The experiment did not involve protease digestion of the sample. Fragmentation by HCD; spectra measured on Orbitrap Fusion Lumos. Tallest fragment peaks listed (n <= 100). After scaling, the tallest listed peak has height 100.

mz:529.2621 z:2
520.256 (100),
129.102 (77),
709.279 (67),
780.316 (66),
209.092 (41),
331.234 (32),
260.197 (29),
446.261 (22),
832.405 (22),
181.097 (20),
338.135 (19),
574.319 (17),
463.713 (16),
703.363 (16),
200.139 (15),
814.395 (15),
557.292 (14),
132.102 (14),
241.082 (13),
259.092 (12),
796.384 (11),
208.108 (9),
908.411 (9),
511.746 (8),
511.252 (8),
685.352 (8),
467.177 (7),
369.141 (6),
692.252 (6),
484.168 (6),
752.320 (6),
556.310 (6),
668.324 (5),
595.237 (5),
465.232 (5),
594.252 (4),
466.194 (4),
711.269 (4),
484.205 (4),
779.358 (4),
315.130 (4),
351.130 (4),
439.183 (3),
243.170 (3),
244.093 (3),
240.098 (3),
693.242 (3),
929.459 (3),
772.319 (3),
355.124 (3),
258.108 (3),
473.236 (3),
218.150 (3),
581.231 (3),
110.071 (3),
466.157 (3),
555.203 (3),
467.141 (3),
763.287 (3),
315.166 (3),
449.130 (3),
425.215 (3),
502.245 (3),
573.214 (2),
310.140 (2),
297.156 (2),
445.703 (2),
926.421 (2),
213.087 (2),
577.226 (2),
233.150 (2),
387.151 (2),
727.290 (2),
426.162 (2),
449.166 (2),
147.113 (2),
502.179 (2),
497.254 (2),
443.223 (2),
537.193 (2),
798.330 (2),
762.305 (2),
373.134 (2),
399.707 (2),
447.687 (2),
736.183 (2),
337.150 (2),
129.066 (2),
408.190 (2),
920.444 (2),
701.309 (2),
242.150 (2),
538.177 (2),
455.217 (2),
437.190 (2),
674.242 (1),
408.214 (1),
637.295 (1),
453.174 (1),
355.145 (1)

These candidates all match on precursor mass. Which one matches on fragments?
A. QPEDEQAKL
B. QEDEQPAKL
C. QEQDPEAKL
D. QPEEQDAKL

Option D, QPEEQDAKL. Counting the matched b and y ions gives 11 for A, 12 for B, 10 for C and 14 for D.

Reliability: 0.99
Fragment assignments:
520.256 p-H2O++
709.279 b6-H2O
780.316 b7-H2O
209.092 b2-NH3
331.234 y3
260.197 y2
446.261 y4
832.405 y7
338.135 b3-NH3
574.319 y5
463.713 b8++
703.363 y6
200.139 internal AK
814.395 y7-H2O
557.292 y5-NH3
132.102 y1
241.082 internal EE-H2O
259.092 internal EE
208.108 b2-H2O
908.411 b8-H2O
685.352 y6-H2O
467.177 b4-NH3
369.141 internal EEQ-H2O
556.310 y5-H2O
595.237 b5-NH3
465.232 y8++
594.252 b5-H2O
466.194 b4-H2O
484.205 b4
315.130 internal QDA
243.170 y2-NH3
244.093 internal QD
240.098 internal EQ-H2O
929.459 y8
355.124 internal EQD-H2O
258.108 internal EQ
315.166 internal DAK
926.421 b8
387.151 internal EEQ
727.290 b6
502.179 internal EEQD
443.223 internal QDAK
798.330 b7
373.134 internal EQD
337.150 b3-H2O
408.190 y7-NH3++